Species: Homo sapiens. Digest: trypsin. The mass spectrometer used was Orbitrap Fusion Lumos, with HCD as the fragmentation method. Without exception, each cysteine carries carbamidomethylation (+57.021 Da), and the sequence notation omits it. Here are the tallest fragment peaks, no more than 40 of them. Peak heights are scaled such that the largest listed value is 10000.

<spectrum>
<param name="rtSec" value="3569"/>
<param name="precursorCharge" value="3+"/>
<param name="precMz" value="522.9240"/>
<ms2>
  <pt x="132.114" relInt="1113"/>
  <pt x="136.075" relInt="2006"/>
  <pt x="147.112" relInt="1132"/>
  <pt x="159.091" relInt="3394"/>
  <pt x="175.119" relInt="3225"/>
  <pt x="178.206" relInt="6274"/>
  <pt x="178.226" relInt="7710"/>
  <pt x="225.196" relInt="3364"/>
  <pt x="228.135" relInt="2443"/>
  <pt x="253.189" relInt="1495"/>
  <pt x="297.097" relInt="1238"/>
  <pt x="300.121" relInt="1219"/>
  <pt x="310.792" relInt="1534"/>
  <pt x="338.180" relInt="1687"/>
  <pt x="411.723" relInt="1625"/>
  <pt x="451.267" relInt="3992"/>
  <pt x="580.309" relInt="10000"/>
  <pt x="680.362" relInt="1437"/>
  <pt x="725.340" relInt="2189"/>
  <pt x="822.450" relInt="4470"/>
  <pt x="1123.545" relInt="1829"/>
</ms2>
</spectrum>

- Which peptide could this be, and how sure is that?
  #1 VQDTDWK[+114.0429]ELYR | 99%

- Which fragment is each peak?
  175.119 (y1+) | 338.180 (y2+) | 451.267 (y3+) | 580.309 (y4+) | 822.450 (y5+) | 411.723 (y5++) | 1123.545 (y7+) | 228.135 (b2+) | 725.340 (y10-H2O++) | 136.075 (immonium Y) | 159.091 (immonium W)

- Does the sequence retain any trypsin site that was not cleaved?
  Missed cleavages: none.